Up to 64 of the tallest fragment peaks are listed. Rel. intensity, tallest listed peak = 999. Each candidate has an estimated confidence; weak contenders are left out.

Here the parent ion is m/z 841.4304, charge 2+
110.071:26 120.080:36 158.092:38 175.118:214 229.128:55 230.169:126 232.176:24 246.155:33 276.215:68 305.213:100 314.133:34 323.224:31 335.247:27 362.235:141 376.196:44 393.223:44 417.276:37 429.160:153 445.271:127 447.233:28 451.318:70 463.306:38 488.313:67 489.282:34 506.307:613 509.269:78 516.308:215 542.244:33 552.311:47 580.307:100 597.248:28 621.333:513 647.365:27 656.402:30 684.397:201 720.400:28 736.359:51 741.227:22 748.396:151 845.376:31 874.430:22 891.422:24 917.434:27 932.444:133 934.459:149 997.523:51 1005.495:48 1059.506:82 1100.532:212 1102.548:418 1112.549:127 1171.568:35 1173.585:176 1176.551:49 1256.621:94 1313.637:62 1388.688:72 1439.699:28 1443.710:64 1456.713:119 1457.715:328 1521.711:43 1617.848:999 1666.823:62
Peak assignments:
506.31 y4
621.33 y5
1102.55 y10
516.31 b3-CH4SO
175.12 y1
684.40 b5-CH4SO
1173.59 y11
429.16 int(PTDD)
748.40 b5
934.46 y8
362.24 b1
445.27 b2-CH4SO
1112.55 b9-CH4SO
305.21 whole tag
580.31 b3
1256.62 y12-CH4SO
509.27 b2
229.13 y2-NH3
736.36 y6
997.52 b8-CH4SO
1176.55 b9
1005.50 y9
552.31 a3
393.22 y3
376.20 y3-NH3
158.09 y1-NH3
120.08 imm. F
314.13 int(PTD)
489.28 y4-NH3
246.16 y2
542.24 int(PTDDL)
597.25 int(PAPTDD)
720.40 a5
917.43 y8-NH3
Assignment: (tmtpro)-GM(ox)APAPTDDLFAR
ID confidence: firm
Modified residues: a TMTpro tag on the N-terminus and oxidation on M2; Calculated monoisotopic mass: 1680.8466 Da; Share of listed intensity explained: 59%; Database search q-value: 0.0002; Taxon: Mus musculus; Measured neutral mass: 1680.846 Da; Order not shown by the fragments: P6-T7

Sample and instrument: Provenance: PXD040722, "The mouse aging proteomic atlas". The specimen is from Mus musculus. Experimental condition: strain: C57BL/6J; genotype: wild type; mixed in run: ages 6, 15, 24 and 30 months. Protease used: trypsin. The peptides were measured on Orbitrap Fusion Lumos.